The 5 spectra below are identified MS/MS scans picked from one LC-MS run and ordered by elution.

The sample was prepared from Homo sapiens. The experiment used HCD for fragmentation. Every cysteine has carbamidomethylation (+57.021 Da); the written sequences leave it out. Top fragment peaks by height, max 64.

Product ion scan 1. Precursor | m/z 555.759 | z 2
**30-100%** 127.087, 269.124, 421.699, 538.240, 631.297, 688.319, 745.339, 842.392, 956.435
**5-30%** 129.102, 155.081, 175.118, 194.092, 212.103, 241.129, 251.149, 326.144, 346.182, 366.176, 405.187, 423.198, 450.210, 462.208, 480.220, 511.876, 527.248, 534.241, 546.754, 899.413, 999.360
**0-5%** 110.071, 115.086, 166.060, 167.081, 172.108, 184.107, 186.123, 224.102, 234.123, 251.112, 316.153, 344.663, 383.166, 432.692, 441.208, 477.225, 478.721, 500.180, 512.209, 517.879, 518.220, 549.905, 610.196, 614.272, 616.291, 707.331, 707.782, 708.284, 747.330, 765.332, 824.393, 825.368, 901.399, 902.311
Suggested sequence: GPGGPGGPGMGNR
Certainty: 99%
Fragment ions: 175.118 -> y1 | 346.182 -> y3 | 477.225 -> y4 | 534.241 -> y5 | 631.297 -> y6 | 316.153 -> y6++ | 688.319 -> y7 | 344.663 -> y7++ | 745.339 -> y8 | 842.392 -> y9 | 421.699 -> y9++ | 899.413 -> y10 | 450.210 -> y10++ | 956.435 -> y11 | 478.721 -> y11++ | 527.248 -> y12++ | 155.081 -> b2 | 212.103 -> b3 | 269.124 -> b4 | 366.176 -> b5 | 423.198 -> b6 | 480.220 -> b7 | 765.332 -> b10 | 614.272 -> y6-NH3 | 825.368 -> y9-NH3 | 194.092 -> b3-H2O | 251.112 -> b4-H2O | 405.187 -> b6-H2O | 462.208 -> b7-H2O | 747.330 -> b10-H2O | 127.087 -> a2 | 184.107 -> a3 | 241.129 -> a4 | 546.754 -> precursor-H2O++

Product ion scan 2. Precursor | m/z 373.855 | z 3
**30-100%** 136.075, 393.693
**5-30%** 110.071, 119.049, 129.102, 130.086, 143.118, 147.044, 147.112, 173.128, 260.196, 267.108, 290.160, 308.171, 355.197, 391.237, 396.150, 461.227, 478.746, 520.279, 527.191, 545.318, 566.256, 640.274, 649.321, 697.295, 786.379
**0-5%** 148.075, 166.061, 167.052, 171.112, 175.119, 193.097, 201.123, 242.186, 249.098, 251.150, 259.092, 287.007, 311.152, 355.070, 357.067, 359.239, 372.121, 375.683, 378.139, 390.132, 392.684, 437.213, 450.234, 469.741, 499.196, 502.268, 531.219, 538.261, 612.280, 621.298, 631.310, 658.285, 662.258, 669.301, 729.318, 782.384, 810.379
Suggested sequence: YGIHEEMLK
Certainty: 99%
Fragment ions: 147.112 -> y1 | 260.196 -> y2 | 391.237 -> y3 | 520.279 -> y4 | 649.321 -> y5 | 786.379 -> y6 | 393.693 -> y6++ | 450.234 -> y7++ | 478.746 -> y8++ | 729.318 -> b6 | 129.102 -> y1-H2O | 130.086 -> y1-NH3 | 242.186 -> y2-H2O | 502.268 -> y4-H2O | 631.310 -> y5-H2O | 469.741 -> y8-H2O++ | 193.097 -> a2 | 143.118 -> GI-CO internal | 171.112 -> GI internal | 249.098 -> HE-H2O internal | 251.150 -> IH internal | 259.092 -> EE internal | 267.108 -> HE internal | 308.171 -> GIH internal | 372.121 -> EEM-H2O internal | 378.139 -> HEE-H2O internal | 390.132 -> EEM internal | 396.150 -> HEE internal | 437.213 -> GIHE internal | 527.191 -> HEEM internal | 110.071 -> Imm-H | 136.075 -> Imm-Y

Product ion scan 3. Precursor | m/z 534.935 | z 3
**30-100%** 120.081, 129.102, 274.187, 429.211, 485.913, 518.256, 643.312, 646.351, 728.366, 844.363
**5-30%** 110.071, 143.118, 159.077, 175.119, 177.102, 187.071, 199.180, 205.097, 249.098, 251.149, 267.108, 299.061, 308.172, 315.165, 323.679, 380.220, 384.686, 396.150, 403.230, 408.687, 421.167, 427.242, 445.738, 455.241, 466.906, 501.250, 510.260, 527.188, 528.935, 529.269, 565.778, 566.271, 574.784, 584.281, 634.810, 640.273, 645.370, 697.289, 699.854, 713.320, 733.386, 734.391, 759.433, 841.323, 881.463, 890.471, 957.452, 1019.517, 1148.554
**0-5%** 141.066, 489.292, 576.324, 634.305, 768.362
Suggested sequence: FGIHEEMLKDEVR
Certainty: 99%
Fragment ions: 175.119 -> y1 | 274.187 -> y2 | 403.230 -> y3 | 518.256 -> y4 | 646.351 -> y5 | 323.679 -> y5++ | 759.433 -> y6 | 380.220 -> y6++ | 890.471 -> y7 | 445.738 -> y7++ | 1019.517 -> y8 | 510.260 -> y8++ | 1148.554 -> y9 | 574.784 -> y9++ | 643.312 -> y10++ | 429.211 -> y10+++ | 699.854 -> y11++ | 466.906 -> y11+++ | 728.366 -> y12++ | 485.913 -> y12+++ | 205.097 -> b2 | 455.241 -> b4 | 584.281 -> b5 | 713.320 -> b6 | 844.363 -> b7 | 957.452 -> b8 | 315.165 -> y5-NH3++ | 565.778 -> y9-H2O++ | 634.305 -> y10-H2O++ | 566.271 -> b5-H2O | 177.102 -> a2 | 427.242 -> a4 | 528.935 -> precursor-H2O+++ | 249.098 -> HE-H2O internal | 251.149 -> IH internal | 267.108 -> HE internal | 308.172 -> GIH internal | 396.150 -> HEE internal | 527.188 -> HEEM internal | 110.071 -> Imm-H | 120.081 -> Imm-F | 529.269 -> precursor-H2O+++ 13C | 634.810 -> y10-H2O++ 13C

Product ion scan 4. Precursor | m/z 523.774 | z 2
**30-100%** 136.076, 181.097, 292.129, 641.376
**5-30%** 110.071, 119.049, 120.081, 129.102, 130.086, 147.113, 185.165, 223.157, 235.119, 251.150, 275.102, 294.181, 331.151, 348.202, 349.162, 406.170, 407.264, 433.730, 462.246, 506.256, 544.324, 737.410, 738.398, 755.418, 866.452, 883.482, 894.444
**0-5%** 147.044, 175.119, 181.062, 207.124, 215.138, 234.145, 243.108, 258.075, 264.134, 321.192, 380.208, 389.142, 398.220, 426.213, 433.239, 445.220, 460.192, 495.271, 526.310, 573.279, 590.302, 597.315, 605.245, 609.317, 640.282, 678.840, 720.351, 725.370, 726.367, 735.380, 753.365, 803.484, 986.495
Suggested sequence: YQNPHIFK
Certainty: 99%
Fragment ions: 147.113 -> y1 | 294.181 -> y2 | 407.264 -> y3 | 544.324 -> y4 | 641.376 -> y5 | 321.192 -> y5++ | 755.418 -> y6 | 883.482 -> y7 | 292.129 -> b2 | 406.170 -> b3 | 640.282 -> b5 | 753.365 -> b6 | 129.102 -> y1-H2O | 130.086 -> y1-NH3 | 526.310 -> y4-H2O | 738.398 -> y6-NH3 | 866.452 -> y7-NH3 | 433.730 -> y7-NH3++ | 275.102 -> b2-NH3 | 389.142 -> b3-NH3 | 264.134 -> a2 | 725.370 -> a6 | 207.124 -> PH-CO internal | 223.157 -> HI-CO internal | 235.119 -> PH internal | 243.108 -> QN internal | 251.150 -> HI internal | 348.202 -> PHI internal | 349.162 -> NPH internal | 398.220 -> HIF internal | 462.246 -> NPHI internal | 495.271 -> PHIF internal | 110.071 -> Imm-H | 120.081 -> Imm-F | 136.076 -> Imm-Y

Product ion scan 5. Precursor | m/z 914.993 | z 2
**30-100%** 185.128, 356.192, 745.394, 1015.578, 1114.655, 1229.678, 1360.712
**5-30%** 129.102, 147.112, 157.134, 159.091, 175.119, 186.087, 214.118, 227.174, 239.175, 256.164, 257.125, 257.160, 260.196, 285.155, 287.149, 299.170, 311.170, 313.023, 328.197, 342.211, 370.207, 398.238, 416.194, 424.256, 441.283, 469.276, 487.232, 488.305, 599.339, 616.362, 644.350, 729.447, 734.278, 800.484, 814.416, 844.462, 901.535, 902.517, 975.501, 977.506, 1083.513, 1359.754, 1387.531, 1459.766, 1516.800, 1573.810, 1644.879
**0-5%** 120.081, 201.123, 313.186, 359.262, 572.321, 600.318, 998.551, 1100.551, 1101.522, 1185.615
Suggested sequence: IAAGGVMDVNTALQEVLK
Certainty: 99%
Fragment ions: 147.112 -> y1 | 260.196 -> y2 | 359.262 -> y3 | 488.305 -> y4 | 616.362 -> y5 | 729.447 -> y6 | 800.484 -> y7 | 901.535 -> y8 | 1015.578 -> y9 | 1114.655 -> y10 | 1229.678 -> y11 | 1360.712 -> y12 | 1459.766 -> y13 | 1516.800 -> y14 | 1573.810 -> y15 | 1644.879 -> y16 | 185.128 -> b2 | 256.164 -> b3 | 313.186 -> b4 | 370.207 -> b5 | 469.276 -> b6 | 600.318 -> b7 | 814.416 -> b9 | 1100.551 -> b12 | 129.102 -> y1-H2O | 599.339 -> y5-NH3 | 998.551 -> y9-NH3 | 1083.513 -> b12-NH3 | 157.134 -> a2 | 342.211 -> a5 | 441.283 -> a6 | 572.321 -> a7 | 186.087 -> AGG internal | 214.118 -> VN internal | 257.125 -> AAGG internal | 285.155 -> AGGV internal